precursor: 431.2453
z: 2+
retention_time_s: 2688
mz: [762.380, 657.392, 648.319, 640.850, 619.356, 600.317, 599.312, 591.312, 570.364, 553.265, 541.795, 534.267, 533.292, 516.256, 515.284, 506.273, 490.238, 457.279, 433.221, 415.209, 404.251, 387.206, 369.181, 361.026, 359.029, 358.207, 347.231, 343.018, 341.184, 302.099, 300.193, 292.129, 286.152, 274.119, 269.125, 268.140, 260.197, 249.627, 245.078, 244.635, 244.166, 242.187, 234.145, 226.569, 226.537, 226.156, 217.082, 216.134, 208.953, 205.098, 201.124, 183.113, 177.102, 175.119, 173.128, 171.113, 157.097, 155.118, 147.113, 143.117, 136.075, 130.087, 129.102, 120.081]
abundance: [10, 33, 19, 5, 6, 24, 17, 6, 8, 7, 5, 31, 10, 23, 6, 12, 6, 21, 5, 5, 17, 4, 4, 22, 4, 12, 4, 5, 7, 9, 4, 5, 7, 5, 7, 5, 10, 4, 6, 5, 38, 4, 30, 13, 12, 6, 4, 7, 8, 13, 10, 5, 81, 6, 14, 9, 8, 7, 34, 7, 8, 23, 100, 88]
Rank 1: GFSIVNPK - near certain
Mods: none
Elemental formula: C40H64N10O11
Calculated mass: 860.4756 Da
Error: +0.5 ppm
Explained intensity: 57%
Backbone bonds with an ion: 6 of 7
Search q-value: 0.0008
From protein: ABC-type dipeptide transport system, periplasmic component (Ferpe_1462, H9UDD8)
Residues: 234-241
Organism: Fervidobacterium pennivorans
Precursor neutral mass: 860.476 Da
Stretches of unproven order: G1-F2
Peak labels: 147.113: y1; 244.166: y2; 358.207: y3; 457.279: y4; 570.364: y5; 657.392: y6; 205.098: b2; 292.129: b3; 129.102: y1-H2O; 130.087: y1-NH3; 226.156: y2-H2O; 341.184: y3-NH3; 274.119: b3-H2O; 387.206: b4-H2O; 600.317: b6-H2O; 177.102: a2; 173.128: int(SI-CO); 183.113: int(SI-H2O); 201.124: int(SI); 300.193: int(SIV); 120.081: imm. F

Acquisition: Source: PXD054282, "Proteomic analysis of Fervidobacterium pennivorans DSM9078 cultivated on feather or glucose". Sample origin: Fervidobacterium pennivorans DSM 9078. Experimental condition: strain: DSM 9078; genome: CP003260. The peptides result from digestion with trypsin. The instrument used was Orbitrap Exploris 480.